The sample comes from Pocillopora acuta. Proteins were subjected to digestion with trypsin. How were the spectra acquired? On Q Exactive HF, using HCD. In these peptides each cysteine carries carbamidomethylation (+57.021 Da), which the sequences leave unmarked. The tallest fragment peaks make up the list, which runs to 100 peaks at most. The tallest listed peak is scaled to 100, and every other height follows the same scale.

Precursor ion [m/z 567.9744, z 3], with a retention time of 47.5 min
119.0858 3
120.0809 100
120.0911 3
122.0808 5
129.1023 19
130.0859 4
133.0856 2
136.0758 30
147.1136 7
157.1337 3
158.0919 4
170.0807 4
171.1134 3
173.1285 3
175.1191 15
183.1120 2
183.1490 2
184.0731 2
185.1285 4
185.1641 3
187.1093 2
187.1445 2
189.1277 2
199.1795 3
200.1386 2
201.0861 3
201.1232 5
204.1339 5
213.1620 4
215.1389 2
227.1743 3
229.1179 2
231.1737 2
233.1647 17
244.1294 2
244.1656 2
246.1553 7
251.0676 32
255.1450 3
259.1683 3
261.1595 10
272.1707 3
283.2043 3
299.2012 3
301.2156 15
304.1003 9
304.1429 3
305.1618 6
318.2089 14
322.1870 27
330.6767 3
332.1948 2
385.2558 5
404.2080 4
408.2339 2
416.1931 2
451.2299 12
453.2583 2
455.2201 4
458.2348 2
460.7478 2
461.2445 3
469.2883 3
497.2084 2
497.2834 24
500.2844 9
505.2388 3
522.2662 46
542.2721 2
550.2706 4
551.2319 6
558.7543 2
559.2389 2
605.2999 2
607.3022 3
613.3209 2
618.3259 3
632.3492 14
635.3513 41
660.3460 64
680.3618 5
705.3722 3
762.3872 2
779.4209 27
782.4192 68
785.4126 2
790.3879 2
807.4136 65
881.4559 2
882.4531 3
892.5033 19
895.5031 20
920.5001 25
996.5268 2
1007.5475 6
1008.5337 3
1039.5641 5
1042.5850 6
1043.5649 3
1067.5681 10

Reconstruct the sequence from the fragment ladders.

The precursor at m/z 567.9744, charge 3+, has a neutral mass of 1700.901 Da.

y series, reading in from the C-terminus, initial value water plus a proton (19.018):
y1 175.1191: +156.1013 = R
y2 322.1870: +147.0679 = F
y3 451.2299: +129.0429 = E
y4 522.2662: +71.0363 = A
y5 635.3513: +113.0851 = L/I
y6 782.4192: +147.0679 = F
y7 895.5031: +113.0839 = L/I
How far from the last y ion to MH+? 806.41 = a gap, left open

Stepping through the b ions from the N-terminus, beginning from a proton (1.007):
b? 497.2834: +496.2761 = a gap, left open
b? 660.3460: +163.0626 = Y
b? 807.4136: +147.0676 = F
b? 920.5001: +113.0865 = L/I
b? 1067.5681: +147.0680 = F

Partial sequence: {496.2761}YFLFLAEFR. L stands for leucine or isoleucine, which have the same mass.

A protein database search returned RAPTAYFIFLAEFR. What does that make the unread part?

496.2761 Da is RAPTA, whose residues add up to 496.276.
The peptide's calculated mass is 1700.904 Da.

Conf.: firm
Labelled peaks: 175.1191 is y1 +R | 322.1870 is y2 +F | 451.2299 is y3 +E | 522.2662 is y4 +A | 635.3513 is y5 +L | 782.4192 is y6 +F | 895.5031 is y7 +I | 497.2834 is b5 | 660.3460 is b6 +Y | 330.6767 is b6++ | 807.4136 is b7 +F | 404.2080 is b7++ | 920.5001 is b8 +I | 460.7478 is b8++ | 1067.5681 is b9 +F | 158.0919 is y1-NH3 | 305.1618 is y2-NH3 | 505.2388 is y4-NH3 | 618.3259 is y5-NH3 | 680.3618 is y11-H2O++ | 408.2339 is b4-H2O | 790.3879 is b7-NH3 | 469.2883 is a5 | 632.3492 is a6 | 779.4209 is a7 | 892.5033 is a8 | 157.1337 is internal LA-CO | 185.1285 is internal LA | 201.0861 is internal AE | 233.1647 is internal FI-CO | 261.1595 is internal FI | 332.1948 is internal FLA | 120.0809 is imm F | 136.0758 is imm Y